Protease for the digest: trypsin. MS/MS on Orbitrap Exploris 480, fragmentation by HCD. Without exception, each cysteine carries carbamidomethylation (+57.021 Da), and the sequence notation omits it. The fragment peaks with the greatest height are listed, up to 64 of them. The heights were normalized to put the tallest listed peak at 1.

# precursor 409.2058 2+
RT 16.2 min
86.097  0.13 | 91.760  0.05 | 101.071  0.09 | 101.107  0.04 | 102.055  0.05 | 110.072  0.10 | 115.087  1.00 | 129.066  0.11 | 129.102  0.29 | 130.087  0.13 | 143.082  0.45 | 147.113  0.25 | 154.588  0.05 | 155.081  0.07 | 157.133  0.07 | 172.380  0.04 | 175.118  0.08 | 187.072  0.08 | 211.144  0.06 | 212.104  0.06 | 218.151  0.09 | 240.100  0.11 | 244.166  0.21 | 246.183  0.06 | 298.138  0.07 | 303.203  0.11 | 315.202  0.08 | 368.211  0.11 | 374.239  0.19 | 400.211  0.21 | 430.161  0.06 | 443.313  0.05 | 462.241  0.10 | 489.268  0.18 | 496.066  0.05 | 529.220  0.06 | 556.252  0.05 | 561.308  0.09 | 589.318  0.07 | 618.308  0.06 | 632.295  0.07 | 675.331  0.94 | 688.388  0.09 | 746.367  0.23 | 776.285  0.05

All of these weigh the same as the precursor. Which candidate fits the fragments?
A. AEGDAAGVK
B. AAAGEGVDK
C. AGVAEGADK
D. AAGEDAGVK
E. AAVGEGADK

D, namely AAGEDAGVK. Matched ions (b and y): 5 for A, 4 for B, 3 for C, 9 for D and 4 for E.

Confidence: 99%
Peak identities: 101.071: AG-CO internal | 101.107: K immonium | 102.055: E immonium | 115.087: a2 | 129.066: AG internal | 129.102: y1-H2O | 130.087: y1-NH3 | 143.082: b2 | 147.113: y1 | 187.072: GE internal | 246.183: y2 | 303.203: y3 | 374.239: y4 | 489.268: y5 | 618.308: y6 | 675.331: y7 | 746.367: y8